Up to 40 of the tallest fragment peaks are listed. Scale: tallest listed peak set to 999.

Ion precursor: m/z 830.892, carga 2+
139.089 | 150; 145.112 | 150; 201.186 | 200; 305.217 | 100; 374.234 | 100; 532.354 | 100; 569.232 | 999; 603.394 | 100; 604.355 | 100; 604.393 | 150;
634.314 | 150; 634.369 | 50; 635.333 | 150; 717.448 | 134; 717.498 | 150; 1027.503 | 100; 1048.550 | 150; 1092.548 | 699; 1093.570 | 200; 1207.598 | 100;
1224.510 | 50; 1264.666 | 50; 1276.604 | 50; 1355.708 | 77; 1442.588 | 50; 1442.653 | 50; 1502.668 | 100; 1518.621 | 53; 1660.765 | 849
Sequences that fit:
1. [+304.2054]-C[+45.9877]DPVFDFGTGPR | 60%
Assignments: {"1092.548": "y10", "1207.598": "y11", "569.232": "b2"}

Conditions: Sample species: Homo sapiens. The sample: strain: Calu-3; material: cells. Peptides were produced with trypsin as the protease. The data come from TripleTOF 5600.